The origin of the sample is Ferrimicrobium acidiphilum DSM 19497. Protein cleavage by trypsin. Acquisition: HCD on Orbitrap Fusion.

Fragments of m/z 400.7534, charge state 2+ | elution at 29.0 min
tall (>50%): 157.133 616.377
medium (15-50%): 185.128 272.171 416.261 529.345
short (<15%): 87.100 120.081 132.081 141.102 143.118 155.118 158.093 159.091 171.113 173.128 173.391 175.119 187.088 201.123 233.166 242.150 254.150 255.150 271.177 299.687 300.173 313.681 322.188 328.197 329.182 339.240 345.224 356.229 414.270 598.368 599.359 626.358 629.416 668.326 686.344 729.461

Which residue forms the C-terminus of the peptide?
R = arginine.

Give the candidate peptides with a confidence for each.
ALSLAGLR 0.99

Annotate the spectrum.
internal GL-CO (143.118) | a2 (157.133) | y1-NH3 (158.093) | internal GL (171.113) | internal LS-CO (173.128) | y1 (175.119) | b2 (185.128) | internal LS (201.123) | internal LAG (242.150) | b3-H2O (254.150) | y2-NH3 (271.177) | y6-H2O 2+ (299.687) | y3-NH3 (328.197) | internal SLAG (329.182) | y3 (345.224) | y7-H2O 2+ (356.229) | y4 (416.261) | y5 (529.345) | y6-H2O (598.368) | y6 (616.377) | y7 (729.461)